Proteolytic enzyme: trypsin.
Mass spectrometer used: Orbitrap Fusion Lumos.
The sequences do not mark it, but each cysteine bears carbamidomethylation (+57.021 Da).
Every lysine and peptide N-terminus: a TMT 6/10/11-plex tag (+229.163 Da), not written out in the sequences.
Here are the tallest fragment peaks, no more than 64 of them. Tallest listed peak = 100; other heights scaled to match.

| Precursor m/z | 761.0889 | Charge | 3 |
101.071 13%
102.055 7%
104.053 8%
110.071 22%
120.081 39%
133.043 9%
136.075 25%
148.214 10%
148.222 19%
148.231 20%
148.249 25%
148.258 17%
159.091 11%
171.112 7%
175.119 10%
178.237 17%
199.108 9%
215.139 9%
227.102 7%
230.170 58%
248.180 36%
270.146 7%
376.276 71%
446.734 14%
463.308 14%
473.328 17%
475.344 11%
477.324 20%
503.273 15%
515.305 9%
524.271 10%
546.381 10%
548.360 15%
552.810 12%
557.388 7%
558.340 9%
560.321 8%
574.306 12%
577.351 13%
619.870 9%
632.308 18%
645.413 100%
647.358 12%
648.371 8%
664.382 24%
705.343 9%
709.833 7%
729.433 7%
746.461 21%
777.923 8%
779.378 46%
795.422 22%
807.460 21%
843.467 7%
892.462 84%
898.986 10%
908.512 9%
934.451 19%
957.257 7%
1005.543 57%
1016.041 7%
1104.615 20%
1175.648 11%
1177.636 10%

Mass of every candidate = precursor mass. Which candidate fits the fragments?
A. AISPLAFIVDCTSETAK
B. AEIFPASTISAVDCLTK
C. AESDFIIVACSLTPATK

AESDFIIVACSLTPATK, labeled C. Matches among the b and y ions: 2 for A, 2 for B and 12 for C.

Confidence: 0.99
Identified fragments:
102.055,E immonium
120.081,F immonium
133.043,C(cam) immonium
171.112,int VA
199.108,int TP
215.139,int LT
230.170,cleaved tag
270.146,int TPA
376.276,y1+
477.324,y2+
548.360,y3+
632.308,b4+
645.413,y4+
729.433,y5-NH3+
746.461,y5+
779.378,b5+
892.462,b6+
1005.543,b7+
1104.615,b8+
1175.648,b9+
1177.636,y9+